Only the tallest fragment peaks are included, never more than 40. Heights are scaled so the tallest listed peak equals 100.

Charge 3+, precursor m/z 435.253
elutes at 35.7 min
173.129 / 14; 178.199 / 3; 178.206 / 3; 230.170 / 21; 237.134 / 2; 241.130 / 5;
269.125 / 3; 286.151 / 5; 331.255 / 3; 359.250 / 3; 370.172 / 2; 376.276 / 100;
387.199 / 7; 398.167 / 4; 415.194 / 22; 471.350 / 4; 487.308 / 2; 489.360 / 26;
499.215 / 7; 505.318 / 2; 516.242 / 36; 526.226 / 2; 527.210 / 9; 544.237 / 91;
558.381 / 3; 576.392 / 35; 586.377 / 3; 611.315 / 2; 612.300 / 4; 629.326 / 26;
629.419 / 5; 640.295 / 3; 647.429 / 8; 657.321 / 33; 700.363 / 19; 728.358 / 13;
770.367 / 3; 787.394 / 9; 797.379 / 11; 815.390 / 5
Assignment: REEELASLK(+229.16)
Probability: 99%
Not ruled out: n/a
Neutral mass: 1302.737 Da
Order taken from the database: R1-E2
Identified fragments:
- 376.276: y1
- 489.360: y2
- 576.392: y3
- 647.429: y4
- 286.151: b2
- 415.194: b3
- 544.237: b4
- 657.321: b5
- 728.358: b6
- 815.390: b7
- 359.250: y1-NH3
- 471.350: y2-H2O
- 558.381: y3-H2O
- 629.419: y4-H2O
- 269.125: b2-NH3
- 398.167: b3-NH3
- 526.226: b4-H2O
- 527.210: b4-NH3
- 640.295: b5-NH3
- 797.379: b7-H2O
- 387.199: a3
- 516.242: a4
- 629.326: a5
- 700.363: a6
- 787.394: a7
- 230.170: intact tag

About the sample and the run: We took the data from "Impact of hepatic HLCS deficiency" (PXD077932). Organism(s): Mus musculus. Recorded for this sample: run type: fraction series; material: liver; genotype: Hlcs floxed; time: 24 h fasted; tmt mix: eGFP-injected control and iCre-injected Hlcs liver knockout; fraction: 8. The protein sample was treated with trypsin for digestion. Spectra were acquired by HCD fragmentation; the instrument was Orbitrap Fusion Lumos.